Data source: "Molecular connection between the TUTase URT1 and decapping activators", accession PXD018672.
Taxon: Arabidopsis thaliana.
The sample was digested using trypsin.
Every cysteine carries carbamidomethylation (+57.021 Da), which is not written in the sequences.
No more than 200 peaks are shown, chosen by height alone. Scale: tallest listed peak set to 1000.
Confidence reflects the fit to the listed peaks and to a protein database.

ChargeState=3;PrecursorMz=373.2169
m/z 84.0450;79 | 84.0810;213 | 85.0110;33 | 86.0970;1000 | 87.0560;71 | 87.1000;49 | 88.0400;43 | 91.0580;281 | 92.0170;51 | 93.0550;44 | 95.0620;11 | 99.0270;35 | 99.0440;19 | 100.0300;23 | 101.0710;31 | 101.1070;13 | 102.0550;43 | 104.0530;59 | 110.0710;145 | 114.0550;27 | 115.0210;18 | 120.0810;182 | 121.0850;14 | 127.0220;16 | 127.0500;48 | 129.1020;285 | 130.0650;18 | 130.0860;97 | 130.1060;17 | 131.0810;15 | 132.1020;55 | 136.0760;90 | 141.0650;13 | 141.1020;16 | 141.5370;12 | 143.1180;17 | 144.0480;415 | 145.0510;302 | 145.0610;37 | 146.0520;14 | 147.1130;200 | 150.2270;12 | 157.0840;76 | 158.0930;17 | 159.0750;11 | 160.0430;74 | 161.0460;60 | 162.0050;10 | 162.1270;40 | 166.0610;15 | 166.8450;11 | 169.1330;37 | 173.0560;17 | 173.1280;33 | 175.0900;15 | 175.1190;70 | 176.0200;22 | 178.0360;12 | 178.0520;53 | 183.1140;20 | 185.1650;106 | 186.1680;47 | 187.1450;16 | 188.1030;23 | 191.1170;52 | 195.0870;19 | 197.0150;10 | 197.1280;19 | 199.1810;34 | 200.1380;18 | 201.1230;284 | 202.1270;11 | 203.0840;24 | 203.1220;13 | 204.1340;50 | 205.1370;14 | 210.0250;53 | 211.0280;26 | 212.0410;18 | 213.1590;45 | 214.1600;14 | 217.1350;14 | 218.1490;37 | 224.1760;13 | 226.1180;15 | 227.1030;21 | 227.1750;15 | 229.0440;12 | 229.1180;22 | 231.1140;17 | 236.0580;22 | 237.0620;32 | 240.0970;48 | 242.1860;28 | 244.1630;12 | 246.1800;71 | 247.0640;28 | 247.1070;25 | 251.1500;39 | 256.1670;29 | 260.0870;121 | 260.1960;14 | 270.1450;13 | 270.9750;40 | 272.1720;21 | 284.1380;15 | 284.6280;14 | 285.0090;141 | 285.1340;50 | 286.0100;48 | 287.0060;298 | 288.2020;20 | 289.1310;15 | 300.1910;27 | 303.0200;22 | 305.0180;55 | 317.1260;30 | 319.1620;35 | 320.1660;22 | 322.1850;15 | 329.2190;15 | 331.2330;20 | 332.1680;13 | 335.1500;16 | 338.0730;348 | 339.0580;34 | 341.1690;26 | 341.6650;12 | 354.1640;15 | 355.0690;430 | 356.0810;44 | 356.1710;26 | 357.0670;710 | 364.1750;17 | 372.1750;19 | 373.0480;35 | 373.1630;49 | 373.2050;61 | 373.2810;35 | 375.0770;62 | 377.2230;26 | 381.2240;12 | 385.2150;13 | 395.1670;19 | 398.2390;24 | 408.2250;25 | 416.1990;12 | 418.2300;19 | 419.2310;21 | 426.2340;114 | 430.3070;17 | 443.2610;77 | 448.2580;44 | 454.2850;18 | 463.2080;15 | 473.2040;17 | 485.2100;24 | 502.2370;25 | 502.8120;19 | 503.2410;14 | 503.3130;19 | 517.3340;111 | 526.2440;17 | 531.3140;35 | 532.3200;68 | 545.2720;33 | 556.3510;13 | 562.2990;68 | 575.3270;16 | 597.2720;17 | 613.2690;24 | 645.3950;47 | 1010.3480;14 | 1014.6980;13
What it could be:
* KISNINAMVK (confidence 99%)
Modifications: none | Molecular formula: C48H88N14O14S | Backbone bonds with an ion: 8 of 9 | Precursor neutral mass: 1116.629 Da
Explained peaks: imm L/I at 86.0970; y1-H2O at 129.1020; imm K-NH3 at 84.0810; y1 at 147.1130; b4-NH3 at 426.2340; y1-NH3 at 130.0860; b4 at 443.2610; imm N at 87.0560; y2 at 246.1800; y5 at 562.2990; imm M at 104.0530; imm L/I 13C at 87.1000; y4 at 448.2580; y5-NH3 at 545.2720; internal NAM at 317.1260; b2 at 242.1860; y3 at 377.2230; y1-H2O 13C at 130.1060; b3 at 329.2190; a1 at 101.1070; b2-H2O at 224.1760; b5 at 556.3510; internal NAMV at 416.1990